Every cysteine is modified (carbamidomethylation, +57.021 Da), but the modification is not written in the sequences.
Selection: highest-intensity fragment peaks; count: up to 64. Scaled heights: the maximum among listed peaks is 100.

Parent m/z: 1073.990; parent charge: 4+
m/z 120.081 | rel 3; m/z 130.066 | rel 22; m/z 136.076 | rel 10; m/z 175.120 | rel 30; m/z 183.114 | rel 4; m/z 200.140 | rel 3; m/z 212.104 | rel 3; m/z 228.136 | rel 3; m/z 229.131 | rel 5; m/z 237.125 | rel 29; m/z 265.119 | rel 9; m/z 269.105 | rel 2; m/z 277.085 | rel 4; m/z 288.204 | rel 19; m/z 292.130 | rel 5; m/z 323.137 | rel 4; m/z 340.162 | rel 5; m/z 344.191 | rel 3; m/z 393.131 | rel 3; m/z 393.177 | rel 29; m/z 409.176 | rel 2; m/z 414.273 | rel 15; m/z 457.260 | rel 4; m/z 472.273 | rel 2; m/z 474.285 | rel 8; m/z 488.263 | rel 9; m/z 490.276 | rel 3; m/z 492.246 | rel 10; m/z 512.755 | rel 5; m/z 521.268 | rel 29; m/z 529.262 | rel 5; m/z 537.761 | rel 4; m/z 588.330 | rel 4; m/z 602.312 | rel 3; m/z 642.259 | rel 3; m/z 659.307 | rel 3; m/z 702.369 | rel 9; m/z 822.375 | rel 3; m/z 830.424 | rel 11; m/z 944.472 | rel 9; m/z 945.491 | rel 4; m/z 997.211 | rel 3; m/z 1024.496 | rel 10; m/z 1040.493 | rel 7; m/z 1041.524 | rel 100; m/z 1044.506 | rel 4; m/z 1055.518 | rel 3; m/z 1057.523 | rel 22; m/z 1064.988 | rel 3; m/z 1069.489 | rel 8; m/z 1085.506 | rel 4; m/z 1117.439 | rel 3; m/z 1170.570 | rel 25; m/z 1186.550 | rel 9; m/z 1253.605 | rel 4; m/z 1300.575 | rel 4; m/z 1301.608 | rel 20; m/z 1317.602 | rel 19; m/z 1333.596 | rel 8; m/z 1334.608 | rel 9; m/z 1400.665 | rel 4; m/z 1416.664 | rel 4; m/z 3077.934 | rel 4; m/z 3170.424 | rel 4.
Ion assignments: 175.12 [y1 +R]; 288.20 [y2 +L]; 474.29 [y3 +W]; 588.33 [y4 +N]; 702.37 [y5 +N]; 830.42 [y6 +Q]; 944.47 [y7 +N]; 1041.52 [y8 +P]; 521.27 [y8²⁺]; 1170.57 [y9 +E]; 1301.61 [y10 +M]; 1400.67 [y11 +V]; 457.26 [y3-NH3]; 229.13 [y3-NH3²⁺]; 1024.50 [y8-NH3]; 512.76 [y8-NH3²⁺]; 1069.49 [parent-H2O⁴⁺]; 200.14 [internal-QV-CO]; 212.10 [internal-PN]; 228.14 [internal-QV]; 237.13 [internal-YT-CO]; 265.12 [internal-YT]; 292.13 [internal-YQ]; 340.16 [internal-PNQ]; 393.18 [internal-TYQ]; 492.25 [internal-TYQV]; 136.08 [Y immonium]
Shortlist:
* [+42.0106]-PNGWEEISGLDENYTPIRTYQVCQVMEPNQNNWLR [high]
Elemental formula: C187H278N52O61S2; Monoisotopic mass: 4291.9691 Da; Intensity explained: 65%; Bonds covered: 11 of 34; Taxon: Homo sapiens; Neutral mass: 4291.931 Da

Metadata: Organism(s): Homo sapiens. The spectra were recorded with HCD fragmentation.